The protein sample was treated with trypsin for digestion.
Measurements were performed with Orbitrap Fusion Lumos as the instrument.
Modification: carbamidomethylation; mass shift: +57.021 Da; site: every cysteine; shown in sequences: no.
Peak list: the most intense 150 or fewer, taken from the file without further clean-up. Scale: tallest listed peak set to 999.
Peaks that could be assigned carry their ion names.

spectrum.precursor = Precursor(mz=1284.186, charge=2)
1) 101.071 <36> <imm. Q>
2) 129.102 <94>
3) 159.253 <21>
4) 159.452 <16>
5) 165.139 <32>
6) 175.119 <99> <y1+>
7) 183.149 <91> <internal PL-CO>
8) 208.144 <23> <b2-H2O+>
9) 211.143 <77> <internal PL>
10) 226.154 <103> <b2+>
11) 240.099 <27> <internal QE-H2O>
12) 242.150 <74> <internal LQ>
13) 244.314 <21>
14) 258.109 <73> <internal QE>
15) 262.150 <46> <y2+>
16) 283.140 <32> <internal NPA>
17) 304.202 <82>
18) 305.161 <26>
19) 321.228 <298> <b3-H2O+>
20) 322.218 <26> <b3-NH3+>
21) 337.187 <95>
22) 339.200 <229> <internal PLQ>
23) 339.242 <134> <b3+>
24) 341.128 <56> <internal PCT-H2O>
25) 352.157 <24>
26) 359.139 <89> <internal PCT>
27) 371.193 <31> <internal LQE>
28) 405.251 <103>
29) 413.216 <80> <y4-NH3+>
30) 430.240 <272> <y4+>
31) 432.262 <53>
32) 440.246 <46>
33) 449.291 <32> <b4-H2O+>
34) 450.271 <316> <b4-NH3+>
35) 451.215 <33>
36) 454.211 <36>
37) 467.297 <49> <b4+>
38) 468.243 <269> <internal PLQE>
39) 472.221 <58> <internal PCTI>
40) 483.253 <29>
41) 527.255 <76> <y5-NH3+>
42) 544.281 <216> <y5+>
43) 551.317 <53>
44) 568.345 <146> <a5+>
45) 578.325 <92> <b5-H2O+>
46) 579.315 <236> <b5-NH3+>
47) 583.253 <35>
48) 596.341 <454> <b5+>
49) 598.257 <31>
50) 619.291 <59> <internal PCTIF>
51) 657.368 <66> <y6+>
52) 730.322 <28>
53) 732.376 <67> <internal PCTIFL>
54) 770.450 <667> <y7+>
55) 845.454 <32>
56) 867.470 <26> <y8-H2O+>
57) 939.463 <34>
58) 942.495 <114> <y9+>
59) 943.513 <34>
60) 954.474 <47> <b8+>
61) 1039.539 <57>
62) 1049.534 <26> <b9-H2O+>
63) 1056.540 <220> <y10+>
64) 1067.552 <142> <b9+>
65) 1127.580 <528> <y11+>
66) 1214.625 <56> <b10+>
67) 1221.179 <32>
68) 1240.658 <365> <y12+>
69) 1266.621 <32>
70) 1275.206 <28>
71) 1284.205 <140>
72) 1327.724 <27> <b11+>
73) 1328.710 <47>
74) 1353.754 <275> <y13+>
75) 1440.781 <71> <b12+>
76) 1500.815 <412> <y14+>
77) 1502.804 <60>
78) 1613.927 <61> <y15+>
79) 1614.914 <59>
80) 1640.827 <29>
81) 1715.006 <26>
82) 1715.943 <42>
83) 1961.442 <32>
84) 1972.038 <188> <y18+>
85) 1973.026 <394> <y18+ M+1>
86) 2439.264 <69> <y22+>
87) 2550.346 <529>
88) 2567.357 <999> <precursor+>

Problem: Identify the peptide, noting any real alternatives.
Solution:
* KPLQEPCTIFLIANGDLINPASR (99%)

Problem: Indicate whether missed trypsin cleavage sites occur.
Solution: There are none.

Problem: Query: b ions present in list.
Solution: b2, b3, b4, b5, b8, b9, b10, b11 and b12.